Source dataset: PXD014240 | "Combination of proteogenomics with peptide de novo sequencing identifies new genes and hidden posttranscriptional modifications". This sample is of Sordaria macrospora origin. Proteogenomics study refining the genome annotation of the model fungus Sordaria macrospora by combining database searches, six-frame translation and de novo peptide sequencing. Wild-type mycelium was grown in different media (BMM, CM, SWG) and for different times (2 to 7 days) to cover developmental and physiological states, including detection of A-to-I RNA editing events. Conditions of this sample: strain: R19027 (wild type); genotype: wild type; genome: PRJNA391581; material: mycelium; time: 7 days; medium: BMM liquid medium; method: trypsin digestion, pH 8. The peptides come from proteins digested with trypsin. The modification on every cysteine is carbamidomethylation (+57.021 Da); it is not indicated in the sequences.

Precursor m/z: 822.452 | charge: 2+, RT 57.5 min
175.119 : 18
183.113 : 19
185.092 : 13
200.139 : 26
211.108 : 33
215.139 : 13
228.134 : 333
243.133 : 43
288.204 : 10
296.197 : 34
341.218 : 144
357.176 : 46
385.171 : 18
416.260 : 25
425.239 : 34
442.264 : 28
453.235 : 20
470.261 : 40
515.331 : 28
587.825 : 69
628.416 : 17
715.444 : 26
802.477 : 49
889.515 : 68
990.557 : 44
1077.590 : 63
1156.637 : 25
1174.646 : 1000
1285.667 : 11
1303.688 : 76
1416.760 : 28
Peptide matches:
- LNLEPSTSSSIVQIR, probability 0.99
PTMs: none | Chemical formula: C70H122N20O25 | Explained intensity: 96% | Backbone bonds with an ion: 13 of 14 | Protein match: Nucleoporin NUP120 (SMACR_04276, A0A8S8ZYE1) | Protein positions: 15-29 | Measured neutral mass: 1642.889 Da
Fragment assignments: y11 = 1174.646; b2 = 228.134; b3 = 341.218; y12 = 1303.688; y11^2 = 587.825; y8 = 889.515; y10 = 1077.590; y7 = 802.477; internal NLE = 357.176; y9 = 990.557; internal LE = 243.133; b4 = 470.261; b2-NH3 = 211.108; y13 = 1416.760; y4 = 515.331; a4 = 442.264; a2 = 200.139; y6 = 715.444; y3 = 416.260; y11-H2O = 1156.637; b4-NH3 = 453.235; y1 = 175.119; y5 = 628.416; internal LE-CO = 215.139; internal PS = 185.092; y12-H2O = 1285.667; y2 = 288.204